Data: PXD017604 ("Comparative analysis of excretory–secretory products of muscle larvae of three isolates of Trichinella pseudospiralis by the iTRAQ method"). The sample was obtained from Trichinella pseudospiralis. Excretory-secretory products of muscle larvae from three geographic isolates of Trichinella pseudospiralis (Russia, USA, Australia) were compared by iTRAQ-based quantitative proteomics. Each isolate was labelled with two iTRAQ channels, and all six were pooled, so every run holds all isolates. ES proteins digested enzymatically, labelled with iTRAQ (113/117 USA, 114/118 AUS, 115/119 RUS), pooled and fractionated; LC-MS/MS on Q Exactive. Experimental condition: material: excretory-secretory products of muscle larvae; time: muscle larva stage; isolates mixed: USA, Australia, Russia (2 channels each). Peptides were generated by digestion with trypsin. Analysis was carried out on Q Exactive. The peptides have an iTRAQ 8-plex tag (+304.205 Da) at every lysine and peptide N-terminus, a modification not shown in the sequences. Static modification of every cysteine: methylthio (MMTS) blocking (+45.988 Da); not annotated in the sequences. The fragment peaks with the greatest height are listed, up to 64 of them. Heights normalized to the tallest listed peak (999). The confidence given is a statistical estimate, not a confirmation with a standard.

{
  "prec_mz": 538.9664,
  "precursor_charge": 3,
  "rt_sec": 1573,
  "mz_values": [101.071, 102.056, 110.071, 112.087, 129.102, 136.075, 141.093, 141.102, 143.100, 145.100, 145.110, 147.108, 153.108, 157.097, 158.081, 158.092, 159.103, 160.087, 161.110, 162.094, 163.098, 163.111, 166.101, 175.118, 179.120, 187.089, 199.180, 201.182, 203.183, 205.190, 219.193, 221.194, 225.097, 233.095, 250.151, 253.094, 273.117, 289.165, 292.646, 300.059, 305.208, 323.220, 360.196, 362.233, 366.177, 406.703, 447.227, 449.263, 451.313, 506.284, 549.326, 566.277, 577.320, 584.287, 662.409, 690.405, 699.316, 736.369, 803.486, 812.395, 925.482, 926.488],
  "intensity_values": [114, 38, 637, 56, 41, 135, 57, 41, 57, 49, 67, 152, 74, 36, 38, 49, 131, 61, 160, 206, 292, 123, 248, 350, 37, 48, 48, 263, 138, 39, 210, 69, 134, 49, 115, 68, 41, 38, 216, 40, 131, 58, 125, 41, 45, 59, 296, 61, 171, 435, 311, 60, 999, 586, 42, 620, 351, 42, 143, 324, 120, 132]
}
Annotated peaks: 175.118: y1 +R, 360.196: y3 +GQ, 447.227: y4 +S, 584.287: y5 +H, 292.646: y5^2+, 699.316: y6 +D, 812.395: y7 +L, 406.703: y7^2+, 925.482: y8 +L, 362.233: b1 +G, 449.263: b2 +S, 506.284: b3 +G, 577.320: b4 +A, 690.405: b5 +I, 803.486: b6 +L, 158.092: y1-NH3, 566.277: y5-H2O, 549.326: a4, 662.409: a5, 225.097: HS internal, 273.117: SGQ internal, 366.177: LDH internal, 101.071: immonium Q, 110.071: immonium H, 112.087: immonium R-NH3, 305.208: intact tag, 926.488: y8 iso1
Peptide call: GSGAILLDHSGQR
P(correct): 99%
Formula: C61[13C]7H115N22[15N]O22; Theoretical neutral mass: 1613.8792 Da; Bonds covered: 11 of 12; Observed mass: 1613.877 Da; Order not shown by the fragments: G11-Q12